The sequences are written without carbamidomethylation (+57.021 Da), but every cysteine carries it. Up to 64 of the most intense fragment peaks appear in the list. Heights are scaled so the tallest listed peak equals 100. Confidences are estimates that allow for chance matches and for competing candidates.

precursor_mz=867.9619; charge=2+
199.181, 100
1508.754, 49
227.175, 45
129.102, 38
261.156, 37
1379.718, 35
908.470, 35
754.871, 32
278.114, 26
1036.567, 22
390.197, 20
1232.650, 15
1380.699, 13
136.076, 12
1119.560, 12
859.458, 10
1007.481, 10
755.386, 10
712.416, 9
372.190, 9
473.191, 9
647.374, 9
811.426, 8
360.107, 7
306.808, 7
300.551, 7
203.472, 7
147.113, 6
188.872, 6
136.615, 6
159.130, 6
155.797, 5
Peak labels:
m/z 147.113: y1 +K
m/z 261.156: y2 +N
m/z 390.197: y3 +E
m/z 908.470: y7
m/z 1036.567: y8 +K
m/z 1379.718: y11 +N[+0.9840]DL
m/z 1508.754: y12 +E
m/z 754.871: y12^2
m/z 811.426: y13^2 +I
m/z 227.175: b2 +LI
m/z 1119.560: b9
m/z 1232.650: b10 +I
m/z 129.102: y1-18
m/z 372.190: y3-18
m/z 199.181: a2
m/z 859.458: precursor-17^2
m/z 360.107: int. EN[+0.9840]D
m/z 473.191: int. IEN[+0.9840]D
m/z 136.076: Imm-Y
Suggested sequence: LIEN[+0.9840]DLKYEIIENK (95%)
PTMs: deamidation on N4; Formula: C78H127N17O27; Theoretical neutral mass: 1733.9087 Da; Precursor error: +0.3 ppm; Source protein: Saccharopine dehydrogenase-like oxidoreductase (LOC113496382, A0A7E5VSQ4); Protein positions: 409-422; Organism: Trichoplusia ni; Observed mass: 1733.909 Da

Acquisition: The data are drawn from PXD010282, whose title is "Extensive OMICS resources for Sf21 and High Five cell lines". Species listed for the study: Spodoptera frugiperda and Trichoplusia ni. Sample details: strain: High Five; material: cells; extract: tryptic peptides, high pH reversed-phase prefractionated; method: MaxQuant Andromeda peak list, HCD FTMS. The digest was prepared with trypsin. Fragments with a clear isotope pattern were recalculated as singly charged ions.